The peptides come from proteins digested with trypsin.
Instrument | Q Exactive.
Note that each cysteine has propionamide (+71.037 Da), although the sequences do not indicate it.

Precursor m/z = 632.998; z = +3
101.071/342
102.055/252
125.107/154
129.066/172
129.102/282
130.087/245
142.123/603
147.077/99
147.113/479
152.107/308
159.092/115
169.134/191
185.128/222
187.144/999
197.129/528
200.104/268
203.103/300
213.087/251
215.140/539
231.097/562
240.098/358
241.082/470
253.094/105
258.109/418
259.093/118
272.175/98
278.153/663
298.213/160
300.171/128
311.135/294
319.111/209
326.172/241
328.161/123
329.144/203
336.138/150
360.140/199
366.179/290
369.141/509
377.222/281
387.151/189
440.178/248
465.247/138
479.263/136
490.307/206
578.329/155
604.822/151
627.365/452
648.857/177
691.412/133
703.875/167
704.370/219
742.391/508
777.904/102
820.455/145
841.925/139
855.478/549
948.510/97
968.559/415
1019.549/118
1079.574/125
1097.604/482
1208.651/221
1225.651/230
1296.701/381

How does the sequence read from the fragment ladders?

The 3+ precursor at m/z 632.998 corresponds to a neutral mass of 1895.972 Da.

Series: y; read from: C-terminus; start: water plus a proton (19.018):
y1 147.113: +128.095 = K
y2 278.153: +131.040 = M
y3 377.222: +99.069 = V
y4 490.307: +113.085 = L/I
y5 627.365: +137.058 = H
y6 742.391: +115.026 = D
y7 855.478: +113.087 = L/I
y8 968.559: +113.081 = L/I
y9 1097.604: +129.045 = E
y10 1225.651: +128.047 = Q
y11 1296.701: +71.050 = A
From the last y ion to the intact peptide (MH+): 600.28 = residues left unassigned

What the steps support is <600.28>AQELLDHLVMK; they leave the rest open. L = Leu or Ile.

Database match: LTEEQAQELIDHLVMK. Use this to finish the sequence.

The gap of 600.28 is LTEEQ, calculated 600.276.
Total: 1895.966 Da calculated, 1895.972 Da from the precursor.

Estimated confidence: 99%
Marked peaks:
- Q immonium, 101.071
- E immonium, 102.055
- y1-H2O, 129.102
- y1-NH3, 130.087
- y1, 147.113
- a2, 187.144
- b2-H2O, 197.129
- int(QA), 200.104
- int(TE-CO), 203.103
- int(TE-H2O), 213.087
- b2, 215.140
- int(TE), 231.097
- int(EQ-H2O), 240.098
- int(EE-H2O), 241.082
- int(DH), 253.094
- int(EQ), 258.109
- int(EE), 259.093
- y2, 278.153
- int(EQA-H2O), 311.135
- b3-H2O, 326.172
- int(QAQ), 328.161
- int(EQA), 329.144
- int(TEE), 360.140
- int(IDH), 366.179
- int(EEQ-H2O), 369.141
- y3, 377.222
- int(EEQ), 387.151
- int(DHLV), 465.247
- int(LIDH), 479.263
- y4, 490.307
- y10-NH3²⁺, 604.822
- y5, 627.365
- y11²⁺, 648.857
- y12-H2O²⁺, 703.875
- y12-NH3²⁺, 704.370
- y6, 742.391
- y14²⁺, 841.925
- y7, 855.478
- y8, 968.559
- y9, 1097.604
- y10, 1225.651
- y11, 1296.701